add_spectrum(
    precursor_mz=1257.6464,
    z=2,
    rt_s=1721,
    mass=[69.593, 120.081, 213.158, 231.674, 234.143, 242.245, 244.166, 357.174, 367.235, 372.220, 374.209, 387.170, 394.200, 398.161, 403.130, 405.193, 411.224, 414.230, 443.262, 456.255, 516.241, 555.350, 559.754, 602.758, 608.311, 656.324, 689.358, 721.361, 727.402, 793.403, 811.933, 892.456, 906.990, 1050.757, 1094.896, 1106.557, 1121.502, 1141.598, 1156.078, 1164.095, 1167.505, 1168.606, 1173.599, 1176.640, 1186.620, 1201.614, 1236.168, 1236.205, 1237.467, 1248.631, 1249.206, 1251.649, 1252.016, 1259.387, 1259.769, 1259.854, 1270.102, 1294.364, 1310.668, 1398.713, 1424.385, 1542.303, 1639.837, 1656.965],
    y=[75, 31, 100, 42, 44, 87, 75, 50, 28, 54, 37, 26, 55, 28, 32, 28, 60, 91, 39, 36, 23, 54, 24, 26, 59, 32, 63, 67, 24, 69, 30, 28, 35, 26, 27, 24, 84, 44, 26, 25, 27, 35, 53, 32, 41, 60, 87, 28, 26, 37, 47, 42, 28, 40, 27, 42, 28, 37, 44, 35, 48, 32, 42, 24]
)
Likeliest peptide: LGADVTAVEFLGHVGGVGIDMEISK, probability 0.90
Mods: none
Precursor error: -2.1 ppm
Intensity explained: 16%
Bond coverage: 7 of 24
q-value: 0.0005
Source protein: Dihydrolipoyl dehydrogenase (DLD, F6U3F1)
Precursor neutral mass: 2513.278 Da
Residues whose order the peaks leave open: L1-D4, V5-V8, E9-L11, V14-V17, G18-I23, S24-K25
Assignments: 120.081 immonium F, 234.143 y2, 357.174 b4, 727.402 b8, 811.933 b17^2, 892.456 y8, 1164.095 y23-17^2, 1173.599 b12, 1186.620 y12-18, 1248.631 precursor-18^2, 1310.668 b13, 1398.713 y14

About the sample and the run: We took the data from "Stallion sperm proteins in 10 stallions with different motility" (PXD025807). Taxon: Equus caballus. The sample: material: spermatozoa; method: reversed-phase UHPLC, positive ESI, Q-TOF, auto MS/MS, label-free. The protein sample was treated with trypsin for digestion. Fragmentation by CID.